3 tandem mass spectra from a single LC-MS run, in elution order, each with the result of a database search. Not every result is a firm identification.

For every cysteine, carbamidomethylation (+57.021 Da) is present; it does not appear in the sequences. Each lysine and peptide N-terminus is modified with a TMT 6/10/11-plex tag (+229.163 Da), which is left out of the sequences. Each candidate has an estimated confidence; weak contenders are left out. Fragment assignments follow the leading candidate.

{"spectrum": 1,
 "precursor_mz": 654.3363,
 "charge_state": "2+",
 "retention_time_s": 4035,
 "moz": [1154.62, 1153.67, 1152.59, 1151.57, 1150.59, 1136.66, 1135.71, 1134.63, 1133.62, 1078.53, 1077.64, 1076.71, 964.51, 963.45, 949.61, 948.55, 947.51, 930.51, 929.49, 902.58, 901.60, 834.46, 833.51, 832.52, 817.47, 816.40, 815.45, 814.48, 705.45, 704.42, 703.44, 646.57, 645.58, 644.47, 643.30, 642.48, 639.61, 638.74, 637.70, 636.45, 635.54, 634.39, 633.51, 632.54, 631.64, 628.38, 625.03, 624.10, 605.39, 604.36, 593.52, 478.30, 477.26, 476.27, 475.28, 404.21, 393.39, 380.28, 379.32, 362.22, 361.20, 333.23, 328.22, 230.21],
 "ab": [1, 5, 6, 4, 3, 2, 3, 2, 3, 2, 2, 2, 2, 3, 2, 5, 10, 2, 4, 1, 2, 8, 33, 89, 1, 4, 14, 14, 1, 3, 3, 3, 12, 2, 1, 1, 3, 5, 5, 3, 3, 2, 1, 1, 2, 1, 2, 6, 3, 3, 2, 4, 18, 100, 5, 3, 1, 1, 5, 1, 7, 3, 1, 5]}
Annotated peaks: y4 = 476.27 | y5 +E = 605.39 | y8 +NQ(deam)V = 947.51 | b1 +M = 361.20 | b2 +N = 475.28 | b3 +Q(deam) = 604.36 | b4 +V = 703.44 | b5 +E = 832.52 | b6 +M = 963.45 | b7 +L = 1076.71 | b8 +G = 1133.62 | y8-H2O = 929.49 | b5-H2O = 814.48 | a1 = 333.23 | b5-NH3 or y7-H2O = 815.45 | precursor-H2O^2 = 645.58 | b1 iso1 = 362.22 | y4 iso1 = 477.26 | y8 iso1 = 948.55 | b6 iso1 = 964.51 | b7 iso1 = 1077.64 | b8 iso1 = 1134.63
Peptide: MNQ(deam)VEMLGR
Estimated probability: 0.95
Formula: C51[13C]4H95N14[15N]O17S2
Calculated monoisotopic mass: 1306.6576 Da
Error: +0.3 ppm

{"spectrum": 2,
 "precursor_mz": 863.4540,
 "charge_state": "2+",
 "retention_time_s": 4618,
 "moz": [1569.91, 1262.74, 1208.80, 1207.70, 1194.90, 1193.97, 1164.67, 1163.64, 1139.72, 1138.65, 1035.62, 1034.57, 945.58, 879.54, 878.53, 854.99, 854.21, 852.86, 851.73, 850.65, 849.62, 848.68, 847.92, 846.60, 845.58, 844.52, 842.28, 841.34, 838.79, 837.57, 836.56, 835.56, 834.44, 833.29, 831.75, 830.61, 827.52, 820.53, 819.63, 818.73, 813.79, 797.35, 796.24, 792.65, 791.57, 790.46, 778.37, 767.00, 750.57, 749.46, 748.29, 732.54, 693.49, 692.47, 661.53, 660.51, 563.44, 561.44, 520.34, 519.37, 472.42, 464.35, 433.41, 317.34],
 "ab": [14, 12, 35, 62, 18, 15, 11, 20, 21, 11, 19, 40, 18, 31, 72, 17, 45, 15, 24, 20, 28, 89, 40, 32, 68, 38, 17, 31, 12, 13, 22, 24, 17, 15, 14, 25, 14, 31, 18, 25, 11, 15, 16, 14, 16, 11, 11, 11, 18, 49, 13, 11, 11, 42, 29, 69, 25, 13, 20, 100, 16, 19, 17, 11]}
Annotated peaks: y5 = 519.37 | y8 +PFD = 878.53 | y10 +GV = 1034.57 | y11 +E = 1163.64 | y12 +V = 1262.74 | b1 +S = 317.34 | b2 +F = 464.35 | b3 +V = 563.44 | b4 +E = 692.47 | b5 +G = 749.46 | b6 +V = 848.68 | b7 +P = 945.58 | b9 +FD = 1207.70 | b6-H2O = 830.61 | a6 = 820.53 | precursor-H2O^2 = 854.21 | y5 iso1 = 520.34 | b4 iso1 = 693.49 | b5 iso1 = 750.57 | b6-H2O iso1 = 831.75 | b6 iso1 = 849.62 | y8 iso1 = 879.54 | y10 iso1 = 1035.62 | y11 iso1 = 1164.67 | b9 iso1 = 1208.80
Peptide: SFVEGVPFDGSSIR
Estimated probability: 0.99
Formula: C75[13C]4H121N18[15N]O24
Calculated monoisotopic mass: 1724.8936 Da
Error: -0.1 ppm
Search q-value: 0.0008

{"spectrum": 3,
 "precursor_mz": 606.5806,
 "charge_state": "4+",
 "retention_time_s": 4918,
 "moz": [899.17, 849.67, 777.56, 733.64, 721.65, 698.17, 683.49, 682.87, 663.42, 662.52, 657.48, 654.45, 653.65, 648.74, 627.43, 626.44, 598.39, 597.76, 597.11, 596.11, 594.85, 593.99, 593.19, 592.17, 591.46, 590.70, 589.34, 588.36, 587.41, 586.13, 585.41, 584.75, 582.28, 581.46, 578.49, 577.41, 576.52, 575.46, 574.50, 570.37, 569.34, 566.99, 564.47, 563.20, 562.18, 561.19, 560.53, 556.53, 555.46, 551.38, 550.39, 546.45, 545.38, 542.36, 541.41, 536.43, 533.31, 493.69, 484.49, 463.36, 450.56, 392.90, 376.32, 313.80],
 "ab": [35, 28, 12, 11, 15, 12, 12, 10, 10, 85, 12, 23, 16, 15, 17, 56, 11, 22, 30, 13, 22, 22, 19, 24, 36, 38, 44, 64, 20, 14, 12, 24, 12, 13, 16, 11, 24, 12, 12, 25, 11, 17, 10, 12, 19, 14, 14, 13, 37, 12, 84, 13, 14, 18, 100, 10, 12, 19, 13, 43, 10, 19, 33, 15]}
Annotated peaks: y1 +K = 376.32 | y2 +S = 463.36 | y3 +Y = 626.44 | y9^2 = 555.46 | y11^2 +VN(deam) = 662.52 | b11^2 = 657.48 | b13^2 +GA = 721.65 | b16^2 +ANA = 849.67 | b17^2 +V = 899.17 | y3 iso1 = 627.43
Peptide: ALANNADSLVN(deam)GAANAVYSK picked at isotope +1
Estimated probability: 0.30
Not ruled out: something unlisted - 0.70

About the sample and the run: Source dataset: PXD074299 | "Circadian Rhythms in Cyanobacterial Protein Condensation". Source species: Synechococcus elongatus PCC 7942 = FACHB-805. Sample conditions: strain: PCC 7942; time: dawn; extract: insoluble pellet fraction. The proteins had been digested by trypsin. Mass spectrometer: Orbitrap Fusion Lumos. Fragmentation method: CID. The fragment scans are low resolution (about ±0.5 m/z).